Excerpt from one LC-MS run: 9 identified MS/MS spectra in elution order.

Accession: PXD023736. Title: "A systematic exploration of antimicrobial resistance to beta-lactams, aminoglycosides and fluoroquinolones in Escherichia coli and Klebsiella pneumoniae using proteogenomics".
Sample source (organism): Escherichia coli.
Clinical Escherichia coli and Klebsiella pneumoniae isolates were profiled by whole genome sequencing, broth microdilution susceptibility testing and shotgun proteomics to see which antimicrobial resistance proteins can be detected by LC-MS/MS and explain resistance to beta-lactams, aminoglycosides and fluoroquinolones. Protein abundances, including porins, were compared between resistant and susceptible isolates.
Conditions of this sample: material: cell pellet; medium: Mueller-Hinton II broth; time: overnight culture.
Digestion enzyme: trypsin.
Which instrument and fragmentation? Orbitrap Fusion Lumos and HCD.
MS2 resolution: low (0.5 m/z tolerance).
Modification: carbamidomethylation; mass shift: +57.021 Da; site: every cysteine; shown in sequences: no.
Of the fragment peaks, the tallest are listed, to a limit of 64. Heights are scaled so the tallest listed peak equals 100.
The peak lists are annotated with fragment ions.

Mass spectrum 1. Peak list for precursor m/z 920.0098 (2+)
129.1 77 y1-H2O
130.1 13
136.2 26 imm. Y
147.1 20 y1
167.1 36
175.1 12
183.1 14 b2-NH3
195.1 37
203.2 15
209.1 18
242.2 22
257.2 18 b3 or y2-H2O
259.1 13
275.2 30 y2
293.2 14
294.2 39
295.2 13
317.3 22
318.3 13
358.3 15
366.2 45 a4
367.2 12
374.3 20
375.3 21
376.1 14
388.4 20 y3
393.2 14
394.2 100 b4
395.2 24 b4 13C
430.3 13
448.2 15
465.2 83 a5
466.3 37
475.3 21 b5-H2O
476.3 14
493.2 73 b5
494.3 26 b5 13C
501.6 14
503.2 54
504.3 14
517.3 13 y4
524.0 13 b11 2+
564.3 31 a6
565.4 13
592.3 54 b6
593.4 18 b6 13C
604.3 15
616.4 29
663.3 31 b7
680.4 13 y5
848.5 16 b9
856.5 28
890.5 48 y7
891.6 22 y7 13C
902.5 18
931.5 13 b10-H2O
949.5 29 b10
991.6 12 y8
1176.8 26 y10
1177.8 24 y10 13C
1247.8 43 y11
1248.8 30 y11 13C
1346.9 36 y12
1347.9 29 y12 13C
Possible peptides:
1. AQGHVVAGQTPLYEIKK	99%
Residues the ladder does not order: A1-H4, G8-Q9

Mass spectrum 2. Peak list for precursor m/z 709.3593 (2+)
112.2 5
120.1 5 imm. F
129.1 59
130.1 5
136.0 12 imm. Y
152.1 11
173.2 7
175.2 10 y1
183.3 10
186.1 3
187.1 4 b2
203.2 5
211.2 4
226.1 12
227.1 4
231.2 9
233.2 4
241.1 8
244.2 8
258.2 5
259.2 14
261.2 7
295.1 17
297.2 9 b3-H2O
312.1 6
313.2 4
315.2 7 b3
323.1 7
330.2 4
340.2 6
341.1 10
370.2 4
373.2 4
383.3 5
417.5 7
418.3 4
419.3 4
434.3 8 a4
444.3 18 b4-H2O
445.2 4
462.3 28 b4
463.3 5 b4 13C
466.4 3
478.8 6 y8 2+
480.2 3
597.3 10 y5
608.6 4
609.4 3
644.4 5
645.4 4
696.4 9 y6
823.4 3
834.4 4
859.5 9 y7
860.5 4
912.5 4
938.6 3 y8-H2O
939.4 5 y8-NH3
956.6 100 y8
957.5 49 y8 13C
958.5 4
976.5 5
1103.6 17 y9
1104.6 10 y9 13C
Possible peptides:
1. ADKFPYVGTTYR	99%
Residues the ladder does not order: A1-D2, G8-Y11

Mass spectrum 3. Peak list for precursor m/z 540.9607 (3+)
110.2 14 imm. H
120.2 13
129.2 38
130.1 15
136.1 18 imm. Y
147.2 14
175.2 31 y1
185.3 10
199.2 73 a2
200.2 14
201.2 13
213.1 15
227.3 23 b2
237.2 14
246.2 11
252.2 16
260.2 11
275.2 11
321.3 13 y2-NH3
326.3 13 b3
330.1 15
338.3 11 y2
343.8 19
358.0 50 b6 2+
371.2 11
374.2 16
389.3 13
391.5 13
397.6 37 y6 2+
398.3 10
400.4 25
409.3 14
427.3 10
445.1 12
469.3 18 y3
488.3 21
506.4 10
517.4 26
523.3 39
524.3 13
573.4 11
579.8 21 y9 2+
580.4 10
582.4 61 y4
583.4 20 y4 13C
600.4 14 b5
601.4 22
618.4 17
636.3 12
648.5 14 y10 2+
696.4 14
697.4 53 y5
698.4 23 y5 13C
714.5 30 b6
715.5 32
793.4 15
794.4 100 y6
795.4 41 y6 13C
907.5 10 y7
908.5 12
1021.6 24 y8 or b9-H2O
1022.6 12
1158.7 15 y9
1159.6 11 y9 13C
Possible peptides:
1. LIVHHNLPDLMYR	99%
Residues the ladder does not order: none

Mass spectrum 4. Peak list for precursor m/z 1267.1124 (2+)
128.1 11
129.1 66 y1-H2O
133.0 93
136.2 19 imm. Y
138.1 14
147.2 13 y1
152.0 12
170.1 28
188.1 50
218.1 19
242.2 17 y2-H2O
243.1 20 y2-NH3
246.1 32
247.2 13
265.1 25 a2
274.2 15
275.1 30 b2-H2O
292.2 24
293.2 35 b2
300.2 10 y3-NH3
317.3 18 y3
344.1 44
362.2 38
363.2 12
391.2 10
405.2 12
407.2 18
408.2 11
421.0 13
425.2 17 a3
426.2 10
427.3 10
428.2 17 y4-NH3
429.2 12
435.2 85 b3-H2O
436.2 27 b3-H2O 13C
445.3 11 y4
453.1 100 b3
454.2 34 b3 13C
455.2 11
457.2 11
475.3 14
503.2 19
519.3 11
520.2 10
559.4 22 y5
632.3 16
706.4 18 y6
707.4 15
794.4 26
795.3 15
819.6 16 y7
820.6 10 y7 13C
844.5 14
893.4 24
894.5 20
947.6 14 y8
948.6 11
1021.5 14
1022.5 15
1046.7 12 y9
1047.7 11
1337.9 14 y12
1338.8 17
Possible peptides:
1. EYCIKPMNCPGHVQIFNQGLK	99%
Residues the ladder does not order: E1-Y2, I4-C9, P10-H12, G19-L20

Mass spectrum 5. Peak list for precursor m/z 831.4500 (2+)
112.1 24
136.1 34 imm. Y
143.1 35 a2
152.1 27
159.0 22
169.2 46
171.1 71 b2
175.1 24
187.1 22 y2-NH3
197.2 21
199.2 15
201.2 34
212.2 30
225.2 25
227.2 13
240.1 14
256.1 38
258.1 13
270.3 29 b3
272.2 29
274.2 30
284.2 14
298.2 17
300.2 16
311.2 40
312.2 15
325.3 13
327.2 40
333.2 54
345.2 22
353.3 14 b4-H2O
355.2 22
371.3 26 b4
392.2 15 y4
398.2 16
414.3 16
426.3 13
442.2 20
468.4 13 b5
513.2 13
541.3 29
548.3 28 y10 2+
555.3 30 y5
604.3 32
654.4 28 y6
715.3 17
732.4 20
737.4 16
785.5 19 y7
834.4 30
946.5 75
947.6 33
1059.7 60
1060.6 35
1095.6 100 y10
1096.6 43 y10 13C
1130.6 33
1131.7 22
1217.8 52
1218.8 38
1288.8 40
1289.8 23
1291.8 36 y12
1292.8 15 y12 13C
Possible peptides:
1. VAVTPVPNVMVYTSGK	99%
Residues the ladder does not order: V1-A2, P7-V9, T13-K16

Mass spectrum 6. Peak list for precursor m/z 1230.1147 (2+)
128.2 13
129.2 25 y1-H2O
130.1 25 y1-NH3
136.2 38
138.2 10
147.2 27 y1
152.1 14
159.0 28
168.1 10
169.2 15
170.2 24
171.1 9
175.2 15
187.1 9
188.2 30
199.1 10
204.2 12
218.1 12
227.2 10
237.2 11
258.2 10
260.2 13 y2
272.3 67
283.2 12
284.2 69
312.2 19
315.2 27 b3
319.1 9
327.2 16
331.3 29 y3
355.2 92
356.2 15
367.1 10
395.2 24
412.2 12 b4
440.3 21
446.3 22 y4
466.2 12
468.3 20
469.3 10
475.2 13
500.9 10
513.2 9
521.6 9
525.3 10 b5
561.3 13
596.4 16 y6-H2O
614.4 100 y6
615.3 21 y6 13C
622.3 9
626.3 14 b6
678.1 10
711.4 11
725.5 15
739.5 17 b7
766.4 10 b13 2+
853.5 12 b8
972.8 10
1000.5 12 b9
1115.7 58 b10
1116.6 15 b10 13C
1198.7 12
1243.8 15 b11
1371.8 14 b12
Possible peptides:
1. GTRPLTLNFDQQCWQPADAIK	99%
Residues the ladder does not order: G1-R3, W14-Q15, P16-A17

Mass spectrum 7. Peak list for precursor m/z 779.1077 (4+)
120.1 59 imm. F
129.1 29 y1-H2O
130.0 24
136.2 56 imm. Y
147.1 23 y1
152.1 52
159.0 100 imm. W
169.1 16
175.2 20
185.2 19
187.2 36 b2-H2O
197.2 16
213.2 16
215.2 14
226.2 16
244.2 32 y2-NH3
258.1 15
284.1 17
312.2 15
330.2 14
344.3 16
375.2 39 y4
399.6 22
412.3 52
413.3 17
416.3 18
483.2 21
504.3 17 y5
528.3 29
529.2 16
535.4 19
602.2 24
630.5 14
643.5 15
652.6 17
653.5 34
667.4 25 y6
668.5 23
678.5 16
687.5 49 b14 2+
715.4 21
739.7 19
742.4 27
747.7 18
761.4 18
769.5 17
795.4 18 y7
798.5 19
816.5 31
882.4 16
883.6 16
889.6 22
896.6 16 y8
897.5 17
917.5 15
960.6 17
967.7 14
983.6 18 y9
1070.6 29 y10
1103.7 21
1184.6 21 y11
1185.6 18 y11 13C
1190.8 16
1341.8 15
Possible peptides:
1. FGSSISGSHVAIDDIEGAWNSSTQYEGGNK	90%
Residues the ladder does not order: F1-D14, I15-W19, G27-N29

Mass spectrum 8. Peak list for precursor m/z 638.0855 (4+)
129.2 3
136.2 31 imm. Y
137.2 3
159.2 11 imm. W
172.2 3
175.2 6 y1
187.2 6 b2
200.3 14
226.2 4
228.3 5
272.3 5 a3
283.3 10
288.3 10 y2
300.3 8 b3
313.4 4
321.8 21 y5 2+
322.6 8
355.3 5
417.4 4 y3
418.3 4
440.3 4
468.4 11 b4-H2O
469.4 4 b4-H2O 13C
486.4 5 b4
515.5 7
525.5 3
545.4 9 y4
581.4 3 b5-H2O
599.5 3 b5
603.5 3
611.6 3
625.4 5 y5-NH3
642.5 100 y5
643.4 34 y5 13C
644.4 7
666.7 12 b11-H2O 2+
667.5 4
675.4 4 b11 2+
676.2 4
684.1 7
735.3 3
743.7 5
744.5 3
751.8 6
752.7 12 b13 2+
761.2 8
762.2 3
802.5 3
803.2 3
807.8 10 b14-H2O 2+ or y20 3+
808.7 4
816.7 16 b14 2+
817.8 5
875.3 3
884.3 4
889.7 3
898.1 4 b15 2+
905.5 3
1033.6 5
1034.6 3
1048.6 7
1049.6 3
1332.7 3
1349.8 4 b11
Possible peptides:
1. EGIWIEKLEHNPGQYIPQELR	99%
Residues the ladder does not order: E1-G2, E6-N11, P12-G13

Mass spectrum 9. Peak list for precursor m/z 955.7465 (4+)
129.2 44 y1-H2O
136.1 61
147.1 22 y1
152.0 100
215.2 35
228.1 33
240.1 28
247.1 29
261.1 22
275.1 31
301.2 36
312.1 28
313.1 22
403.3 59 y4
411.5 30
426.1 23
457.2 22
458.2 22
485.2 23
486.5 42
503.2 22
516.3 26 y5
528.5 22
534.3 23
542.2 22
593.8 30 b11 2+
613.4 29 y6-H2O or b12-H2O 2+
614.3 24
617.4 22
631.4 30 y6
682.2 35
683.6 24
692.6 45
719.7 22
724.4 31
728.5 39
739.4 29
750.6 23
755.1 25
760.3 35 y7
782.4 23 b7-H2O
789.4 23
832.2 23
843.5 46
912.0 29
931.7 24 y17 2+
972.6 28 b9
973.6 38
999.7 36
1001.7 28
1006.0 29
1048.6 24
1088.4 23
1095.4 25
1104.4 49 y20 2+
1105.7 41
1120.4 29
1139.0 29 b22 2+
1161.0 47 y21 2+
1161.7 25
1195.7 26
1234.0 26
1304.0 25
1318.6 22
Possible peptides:
1. KAMLQDIATLTGGTVISEEIGM(+15.99)ELEKATLEDLGQAK	90%
Residues the ladder does not order: K1-T9, L10-T11, G12-V15, S17-E19, I20-M22, E23-L29, G33-A35